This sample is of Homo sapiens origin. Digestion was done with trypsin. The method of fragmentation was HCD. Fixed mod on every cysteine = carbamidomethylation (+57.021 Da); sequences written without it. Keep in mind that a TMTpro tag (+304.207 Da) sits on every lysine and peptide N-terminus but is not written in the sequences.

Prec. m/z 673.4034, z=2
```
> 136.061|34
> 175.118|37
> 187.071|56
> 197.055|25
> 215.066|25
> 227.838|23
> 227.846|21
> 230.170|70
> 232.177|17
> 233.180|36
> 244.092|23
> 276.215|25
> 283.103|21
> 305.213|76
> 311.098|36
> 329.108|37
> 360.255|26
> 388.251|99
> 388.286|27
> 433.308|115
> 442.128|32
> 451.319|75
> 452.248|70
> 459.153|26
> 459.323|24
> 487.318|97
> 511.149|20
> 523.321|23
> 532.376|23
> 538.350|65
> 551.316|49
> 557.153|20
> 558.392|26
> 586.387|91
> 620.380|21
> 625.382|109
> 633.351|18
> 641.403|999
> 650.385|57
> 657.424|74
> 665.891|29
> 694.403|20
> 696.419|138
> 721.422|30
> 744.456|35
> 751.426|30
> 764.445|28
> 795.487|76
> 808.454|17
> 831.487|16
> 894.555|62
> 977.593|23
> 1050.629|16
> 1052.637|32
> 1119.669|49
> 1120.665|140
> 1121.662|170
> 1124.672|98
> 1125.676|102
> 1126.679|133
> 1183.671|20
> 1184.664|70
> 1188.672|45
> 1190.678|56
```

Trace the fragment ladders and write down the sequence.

The precursor ion at m/z 673.4034 carries charge 2+, so its neutral mass is 1344.792 Da.

y ladder, starting at 19.018 for water plus a proton, read from the C-terminus:
y1 451.319: +432.301 = K(+304.21)
y2 538.350: +87.031 = S
y3 625.382: +87.032 = S
y4 696.419: +71.037 = A
y5 795.487: +99.068 = V
y6 894.555: +99.068 = V
MH+ exceeds the last y ion by 451.24, corresponding to M(+15.99) with the terminal +304.21

The b series is read from the N-terminus and starts from a proton (1.007):
b1 452.248: +451.241 = M(+15.99) with the terminal +304.21
b2 551.316: +99.068 = V
b3 650.385: +99.069 = V
b4 721.422: +71.037 = A
b5 808.454: +87.032 = S
End of the b ladder to MH+ - H2O: 519.33 = tentatively K(+304.21) + S, order unknown

The matching sequence is M[Oxidation]VVASSK, which has a calculated mass of 1344.793 Da.

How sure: 0.99
Peaks accounted for: 305.213 (whole tag) | 433.308 (y1-H2O) | 451.319 (y1) | 452.248 (b1) | 487.318 (b2-CH4SO) | 523.321 (a2) | 538.350 (y2) | 551.316 (b2) | 586.387 (b3-CH4SO) | 625.382 (y3) | 641.403 (prec-CH4SO²⁺) | 650.385 (b3) | 657.424 (b4-CH4SO) | 696.419 (y4) | 721.422 (b4) | 744.456 (b5-CH4SO) | 795.487 (y5) | 808.454 (b5) | 831.487 (b6-CH4SO) | 894.555 (y6)